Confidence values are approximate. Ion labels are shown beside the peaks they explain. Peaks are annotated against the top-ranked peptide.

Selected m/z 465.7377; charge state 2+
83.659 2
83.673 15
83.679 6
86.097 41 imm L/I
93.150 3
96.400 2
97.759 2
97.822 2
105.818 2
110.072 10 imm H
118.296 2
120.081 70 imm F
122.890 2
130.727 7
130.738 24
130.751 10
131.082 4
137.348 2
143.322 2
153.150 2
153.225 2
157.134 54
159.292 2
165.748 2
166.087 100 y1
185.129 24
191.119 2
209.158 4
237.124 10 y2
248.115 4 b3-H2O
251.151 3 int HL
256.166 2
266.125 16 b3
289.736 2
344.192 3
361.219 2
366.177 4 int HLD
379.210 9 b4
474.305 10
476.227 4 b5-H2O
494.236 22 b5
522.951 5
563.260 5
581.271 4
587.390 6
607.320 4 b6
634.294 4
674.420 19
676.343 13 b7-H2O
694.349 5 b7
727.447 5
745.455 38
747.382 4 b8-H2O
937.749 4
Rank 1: GAHLDLSAF (confidence 0.99)
Formula: C42H63N11O13; Calculated monoisotopic mass: 929.4607 Da; Bond coverage: 6 of 8; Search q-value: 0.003; Protein match: Splicing factor 3A subunit 3 (SF3A3, Q12874); Position in protein: 241-249; Protein's organism: Homo sapiens; Observed mass: 929.461 Da; Order not shown by the fragments: G1-H3

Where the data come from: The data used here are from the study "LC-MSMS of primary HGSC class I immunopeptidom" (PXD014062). Species of origin: Homo sapiens. Survey of the MHC class I immunopeptidome of primary high-grade serous ovarian cancer tumors to find tumor-specific antigens, including those from non-exonic and aberrantly expressed sequences. Each tumor was analysed separately, with some tumors injected twice; there are no treatment or control groups. Sample conditions: material: ovarian tumor tissue; clinical group: high-grade serous ovarian carcinoma; extract: MHC class I immunoprecipitated peptides (W6/32). Enzyme field: none; sample not digested. What were the spectra measured on? Q Exactive HF.